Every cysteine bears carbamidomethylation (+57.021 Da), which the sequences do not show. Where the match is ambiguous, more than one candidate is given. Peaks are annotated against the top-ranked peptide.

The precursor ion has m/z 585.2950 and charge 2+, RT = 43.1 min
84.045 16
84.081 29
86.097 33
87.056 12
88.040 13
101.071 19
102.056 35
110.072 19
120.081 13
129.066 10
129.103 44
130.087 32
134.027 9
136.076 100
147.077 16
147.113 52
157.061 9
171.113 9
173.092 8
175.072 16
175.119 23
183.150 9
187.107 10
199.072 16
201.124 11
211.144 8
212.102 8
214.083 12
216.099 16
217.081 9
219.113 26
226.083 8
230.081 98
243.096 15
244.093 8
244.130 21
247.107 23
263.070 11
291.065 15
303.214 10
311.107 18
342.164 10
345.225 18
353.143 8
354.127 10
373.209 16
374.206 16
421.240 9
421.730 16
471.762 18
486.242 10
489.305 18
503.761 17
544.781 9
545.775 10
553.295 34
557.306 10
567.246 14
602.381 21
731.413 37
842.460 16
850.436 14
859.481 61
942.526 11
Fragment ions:
- 147.113: y1
- 303.214: y2
- 602.381: y4
- 731.413: y5
- 859.481: y6
- 503.761: y7(2+)
- 311.107: b2
- 129.103: y1-H2O
- 130.087: y1-NH3
- 842.460: y6-NH3
- 421.240: y6-H2O(2+)
- 421.730: y6-NH3(2+)
- 471.762: y7-CH4SO(2+)
- 247.107: b2-CH4SO
- 553.295: prec-CH4SO(2+)
- 84.045: imm. E-H2O
- 84.081: imm. K-NH3
- 86.097: imm. L/I
- 101.071: imm. Q
- 102.056: imm. E
- 136.076: imm. Y
Assignment: YM[+15.9949]QEIWRK, firm
Explained intensity: 50% | Protein: Large ribosomal subunit protein eL15 (rpl-15, P91374) | Protein's organism: Caenorhabditis elegans | Order not shown by the fragments: I5-W6

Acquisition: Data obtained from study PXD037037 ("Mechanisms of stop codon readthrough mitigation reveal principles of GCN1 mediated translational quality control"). The study covers Caenorhabditis elegans and Homo sapiens. The study examines how metazoan cells clear proteins made by stop codon readthrough into the 3′UTR, involving the BAG6 chaperone complex and the ribosome collision sensor GCN1. Proteomics covers affinity pull-downs (GFP-Trap interactome and mRNA pull-down of a YFP reporter) from C. elegans and samples from human HEK293 cells. Protease: trypsin. Tandem mass spectra were obtained on Q Exactive HF by means of HCD fragmentation.